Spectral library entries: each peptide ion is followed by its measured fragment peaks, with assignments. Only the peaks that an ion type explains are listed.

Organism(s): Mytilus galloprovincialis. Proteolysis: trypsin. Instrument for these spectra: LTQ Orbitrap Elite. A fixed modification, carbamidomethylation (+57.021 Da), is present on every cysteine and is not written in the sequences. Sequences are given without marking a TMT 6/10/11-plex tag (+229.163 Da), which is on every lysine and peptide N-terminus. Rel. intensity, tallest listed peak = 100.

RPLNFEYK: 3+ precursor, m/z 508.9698
mz:102.055 ab:7 <immonium E>
mz:120.081 ab:54 <immonium F>
mz:136.076 ab:35 <immonium Y>
mz:230.171 ab:100 <tag ion>
mz:325.188 ab:11 <internal PLN>
mz:376.276 ab:52 <y1>
mz:386.273 ab:5 <b1>
mz:539.339 ab:73 <y2>
mz:579.383 ab:18 <b3-NH3>
mz:650.372 ab:11 <y3-H2O>
mz:668.382 ab:34 <y3>
mz:693.426 ab:31 <b4-NH3>
mz:710.451 ab:13 <b4>
mz:815.455 ab:11 <y4>
mz:958.568 ab:14 <a6>
mz:986.562 ab:26 <b6>
Assignment confidence: high

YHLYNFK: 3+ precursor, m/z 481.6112
mz:110.072 ab:28 <immonium H>
mz:120.081 ab:7 <immonium F>
mz:136.076 ab:35 <immonium Y>
mz:230.171 ab:41 <tag ion>
mz:278.114 ab:1 <internal YN>
mz:365.239 ab:15 <a1>
mz:376.276 ab:30 <y1>
mz:393.235 ab:57 <b1>
mz:502.299 ab:32 <a2>
mz:505.335 ab:1 <y2-H2O>
mz:523.345 ab:22 <y2>
mz:530.293 ab:100 <b2>
mz:615.383 ab:3 <a3>
mz:620.362 ab:9 <y3-NH3>
mz:637.389 ab:25 <y3>
mz:643.377 ab:15 <b3>
mz:783.425 ab:2 <y4-NH3>
mz:800.452 ab:13 <y4>
mz:920.481 ab:2 <b5>
Assignment confidence: high